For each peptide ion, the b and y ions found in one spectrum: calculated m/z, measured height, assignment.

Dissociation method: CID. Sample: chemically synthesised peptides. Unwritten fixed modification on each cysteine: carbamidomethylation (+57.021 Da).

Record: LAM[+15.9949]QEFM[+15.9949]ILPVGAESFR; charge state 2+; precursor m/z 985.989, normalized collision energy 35
409.219 3 y3
538.262 4 y4
589.265 2 b5
609.299 2 y5
666.321 22 y6
736.333 2 b6
765.389 3 y7
820.411 1 y14(2+)
862.442 100 y8
883.369 5 b7
893.929 4 y15(2+)
975.526 24 y9
996.453 13 b8
1088.610 9 y10
1109.537 52 b9
1235.645 8 y11
1305.658 10 b11
1382.714 11 y12
1433.717 3 b13
1511.756 3 y13
1562.759 2 b14
1639.815 2 y14
1796.860 1 b16

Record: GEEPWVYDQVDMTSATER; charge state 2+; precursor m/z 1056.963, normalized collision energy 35
405.209 4 y3
476.246 4 y4
563.278 11 y5
599.246 4 b5
664.326 15 y6
698.314 21 b6
795.367 15 y7
861.378 15 b7
899.409 100 y15(2+)
910.393 39 y8
963.931 9 y16(2+)
976.405 6 b8
1009.462 17 y9
1104.463 6 b9
1137.521 21 y10
1203.532 17 b10
1252.547 44 y11
1318.559 7 b11
1415.611 97 y12
1449.599 8 b12
1514.679 25 y13
1550.647 8 b13
1637.679 3 b14
1700.758 3 y14
1708.716 5 b15
1797.811 3 y15
1809.764 2 b16
1938.806 2 b17

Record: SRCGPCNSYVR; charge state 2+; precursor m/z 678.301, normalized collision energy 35
244.140 26 b2
274.187 13 y2
404.171 13 b3
437.251 13 y3
448.208 22 y7(2+)
460.179 17 b8(2+)
461.193 13 b4
524.283 35 y4
541.711 26 b9(2+)
556.734 52 y9(2+)
558.245 9 b5
591.245 13 b10(2+)
634.785 30 y10(2+)
638.326 83 y5
718.276 17 b6
798.356 13 y6
832.319 17 b7
895.409 70 y7
919.351 26 b8
952.431 100 y8
1082.414 48 b9
1112.461 91 y9
1181.483 83 b10

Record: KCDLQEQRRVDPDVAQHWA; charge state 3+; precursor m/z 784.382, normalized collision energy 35
259.126 3 b4(2+)
276.134 2 y2
404.160 1 b3
413.193 3 y3
647.320 3 y11(2+)
657.341 1 b10(2+)
711.357 8 y6
714.854 100 b11(2+)
725.371 2 y12(2+)
774.345 2 b6
820.894 16 b13(2+)
870.428 2 b14(2+)
905.947 4 b15(2+)
923.437 26 y8
969.976 42 b16(2+)
974.493 4 y16(2+)
1032.006 2 y17(2+)
1038.464 41 y9
1112.022 5 y18(2+)
1428.701 1 b11

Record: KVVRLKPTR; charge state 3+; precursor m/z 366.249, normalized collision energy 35
187.113 2 y3(2+)
327.239 4 b3
373.219 11 y3
435.288 27 y7(2+)
484.822 100 y8(2+)
596.424 2 b5